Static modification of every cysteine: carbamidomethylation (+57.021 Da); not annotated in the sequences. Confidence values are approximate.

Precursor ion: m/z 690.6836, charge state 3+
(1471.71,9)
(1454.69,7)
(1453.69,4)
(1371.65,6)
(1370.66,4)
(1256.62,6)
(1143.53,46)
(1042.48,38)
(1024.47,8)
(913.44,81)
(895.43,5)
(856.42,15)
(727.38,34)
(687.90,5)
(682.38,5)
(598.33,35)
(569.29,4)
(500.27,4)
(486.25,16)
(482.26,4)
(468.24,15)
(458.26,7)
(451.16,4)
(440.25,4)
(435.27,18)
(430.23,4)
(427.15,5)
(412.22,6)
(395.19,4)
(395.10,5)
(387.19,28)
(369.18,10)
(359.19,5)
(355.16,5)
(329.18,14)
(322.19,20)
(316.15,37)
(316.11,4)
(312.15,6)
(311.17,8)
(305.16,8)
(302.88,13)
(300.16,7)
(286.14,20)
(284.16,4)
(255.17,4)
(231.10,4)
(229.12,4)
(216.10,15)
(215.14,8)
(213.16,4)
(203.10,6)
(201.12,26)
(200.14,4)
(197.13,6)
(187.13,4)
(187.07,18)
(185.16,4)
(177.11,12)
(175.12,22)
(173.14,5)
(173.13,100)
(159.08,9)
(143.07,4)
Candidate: SLDAVITNLTQ[+0.9840]GEEYLFR
ID confidence: 99%
Elemental formula: C92H144N22O32 | Calculated monoisotopic mass: 2069.0317 Da | Error: -1.3 ppm | Order not fixed by the main ion series: S1-L2
Ion assignments: 159.08 = int(DA-CO), 173.13 = a2, 175.12 = y1, 185.16 = int(VI-CO), 187.07 = int(DA), 197.13 = int(IT-H2O), 201.12 = b2, 203.10 = int(TQ[+0.9840]-CO), 213.16 = int(VI), 215.14 = int(IT), 216.10 = int(TN), 229.12 = int(LD), 231.10 = int(TQ[+0.9840]), 286.14 = int(DAV), 300.16 = int(LDA), 305.16 = y2-NH3, 311.17 = int(ITN-H2O), 316.11 = int(Q[+0.9840]GE), 316.15 = b3, 322.19 = y2, 329.18 = int(ITN), 359.19 = a4, 369.18 = b4-H2O, 387.19 = b4, 430.23 = int(TNLT), 435.27 = y3, 458.26 = a5, 468.24 = b5-H2O, 486.25 = b5, 598.33 = y4, 682.38 = b7-H2O, 727.38 = y5, 856.42 = y6, 895.43 = y7-H2O, 913.44 = y7, 1024.47 = y8-H2O, 1042.48 = y8, 1143.53 = y9, 1256.62 = y10, 1370.66 = y11, 1371.65 = y11 isotope, 1453.69 = y12-H2O, 1454.69 = b14-H2O, 1471.71 = y12

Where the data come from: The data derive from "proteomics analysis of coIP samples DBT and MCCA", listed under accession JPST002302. Organism of origin: Mus musculus. Co-immunoprecipitation proteomics from mouse hearts to examine interaction partners of BCKDH complex component DBT and of MCCA in wild type versus mitolnc-deficient mice. Specific antibody pull-downs are compared with IgG control pull-downs, with three biological replicates per group, each analysed as several runs. Heart lysates in RIPA buffer immunoprecipitated with anti-DBT, anti-MCCA or IgG on protein G beads; tryptic peptides analysed label-free by nanoLC C18 on Q Exactive HF, positive ESI, data-dependent acquisition. Sample details: genotype: wild type; treatment: anti-MCCA antibody pull-down. Protein digestion was performed with trypsin. MS/MS fragmentation: HCD.